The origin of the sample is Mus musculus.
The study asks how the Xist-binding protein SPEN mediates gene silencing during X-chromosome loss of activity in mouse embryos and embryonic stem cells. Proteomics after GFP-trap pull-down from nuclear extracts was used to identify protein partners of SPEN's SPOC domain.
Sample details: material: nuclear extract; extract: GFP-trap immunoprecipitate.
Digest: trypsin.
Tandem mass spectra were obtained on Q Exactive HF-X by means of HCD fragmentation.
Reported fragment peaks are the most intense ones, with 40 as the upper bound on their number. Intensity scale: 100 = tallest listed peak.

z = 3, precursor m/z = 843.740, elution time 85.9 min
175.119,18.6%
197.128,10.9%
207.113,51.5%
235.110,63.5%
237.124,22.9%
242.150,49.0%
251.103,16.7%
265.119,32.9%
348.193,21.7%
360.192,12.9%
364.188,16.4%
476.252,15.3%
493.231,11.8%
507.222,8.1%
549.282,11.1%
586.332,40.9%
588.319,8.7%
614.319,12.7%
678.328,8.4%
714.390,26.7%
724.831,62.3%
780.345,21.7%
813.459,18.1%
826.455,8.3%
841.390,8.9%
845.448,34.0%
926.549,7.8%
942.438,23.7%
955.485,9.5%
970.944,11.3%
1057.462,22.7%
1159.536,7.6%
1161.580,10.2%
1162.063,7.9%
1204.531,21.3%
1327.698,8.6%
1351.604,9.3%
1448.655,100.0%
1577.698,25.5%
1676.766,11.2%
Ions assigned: 175.12 y_1; 207.11 a_2; 235.11 b_2; 237.12 int(TY-28); 242.15 int(IQ); 265.12 int(TY); 348.19 b_3; 364.19 int(TYV); 476.25 b_4; 493.23 int(TYVE); 507.22 int(PFFD); 549.28 y_4; 678.33 y_5; 724.83 y_11(2+); 780.35 y_12-18(2+); 841.39 y_6; 942.44 y_7; 970.94 y_15(2+); 1057.46 y_8; 1161.58 b_10-17; 1204.53 y_9; 1351.60 y_10; 1448.66 y_11; 1577.70 y_12; 1676.77 y_13
Candidates, best first:
1. AYIQITYVEPFFDTYEMKDR - confident, 99%
Modifications: none
Monoisotopic mass: 2528.1934 Da
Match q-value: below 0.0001
Source protein: Dedicator of cytokinesis protein 7 (Dock7, Q8R1A4)
Protein's organism: Mus musculus
Neutral mass: 2528.198 Da
Order not fixed by the main ion series: A1-Y2, T6-Y7, M17-D19